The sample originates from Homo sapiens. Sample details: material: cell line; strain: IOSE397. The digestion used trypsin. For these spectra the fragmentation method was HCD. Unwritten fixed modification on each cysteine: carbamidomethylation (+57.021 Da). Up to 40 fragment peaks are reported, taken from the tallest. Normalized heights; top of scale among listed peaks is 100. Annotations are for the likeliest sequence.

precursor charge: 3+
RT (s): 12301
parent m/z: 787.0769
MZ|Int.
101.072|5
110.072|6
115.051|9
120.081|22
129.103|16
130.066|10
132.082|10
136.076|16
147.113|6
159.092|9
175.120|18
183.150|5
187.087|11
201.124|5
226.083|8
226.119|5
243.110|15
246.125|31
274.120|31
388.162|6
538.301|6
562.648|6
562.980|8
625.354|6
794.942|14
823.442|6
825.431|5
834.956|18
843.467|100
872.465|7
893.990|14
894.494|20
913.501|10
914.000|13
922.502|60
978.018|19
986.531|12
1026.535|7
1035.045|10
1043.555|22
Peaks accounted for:
175.12	y1 +R
538.30	y4 +SLY
823.44	y6 +RE
625.35	y10(2+)
794.94	y13(2+) +PLE
843.47	y14(2+) +P
893.99	y15(2+) +T
922.50	y16(2+) +G
986.53	y17(2+) +Q
1043.56	y18(2+) +N
274.12	b2 +SW
388.16	b3 +N
834.96	y14-NH3(2+)
913.50	y16-H2O(2+)
978.02	y17-NH3(2+)
1035.05	y18-NH3(2+)
246.13	a2
201.12	int. SL
243.11	int. NQ
101.07	Imm-Q
136.08	Imm-Y
159.09	Imm-W
894.49	y15(2+) isotope
914.00	y16-H2O(2+) isotope
Call: SWNQGTPPLELLAERESLYR (secure)
Molecular formula: C105H163N29O33
Explained intensity: 77%
Backbone bonds with an ion: 10 of 19
Taxon: Homo sapiens
Order not fixed by the main ion series: S1-W2, P8-E10, L11-E14, R15-E16, S17-Y19